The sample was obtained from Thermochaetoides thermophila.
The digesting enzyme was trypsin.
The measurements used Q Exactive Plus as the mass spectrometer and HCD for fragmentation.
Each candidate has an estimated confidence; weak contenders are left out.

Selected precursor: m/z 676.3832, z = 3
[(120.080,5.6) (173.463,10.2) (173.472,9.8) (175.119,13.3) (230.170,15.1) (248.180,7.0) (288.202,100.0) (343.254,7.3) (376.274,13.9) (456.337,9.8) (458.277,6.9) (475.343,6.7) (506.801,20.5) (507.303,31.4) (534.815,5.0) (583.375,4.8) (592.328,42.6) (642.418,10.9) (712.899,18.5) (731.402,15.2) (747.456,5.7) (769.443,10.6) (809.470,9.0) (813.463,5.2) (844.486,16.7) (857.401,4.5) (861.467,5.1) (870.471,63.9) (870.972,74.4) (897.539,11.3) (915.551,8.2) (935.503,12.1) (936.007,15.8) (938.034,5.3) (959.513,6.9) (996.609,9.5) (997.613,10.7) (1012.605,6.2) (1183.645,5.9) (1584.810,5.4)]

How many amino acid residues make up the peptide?
Residue count: 16.

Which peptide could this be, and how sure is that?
{"[TMT6plex]-LTRPELEDIGALSDLR": "99%"}

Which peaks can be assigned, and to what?
175.12 y1
230.17 intact tag
288.20 y2
343.25 b1
534.82 b7++
583.38 b3-NH3
592.33 b8++
712.90 b11++
731.40 y7
769.44 b12++
809.47 b5-NH3
844.49 y8
861.47 b14-H2O++
870.47 b14++
870.97 b14++ isotope
959.51 y9
1183.65 b8

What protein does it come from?
Exocyst complex component Sec8 (CTHT_0061930, G0SE01, Chaetomium thermophilum), residues 244 to 259.

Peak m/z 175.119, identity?
The peak at m/z 175.119 is the ion y1, which here means the last residue (R), charge 1+.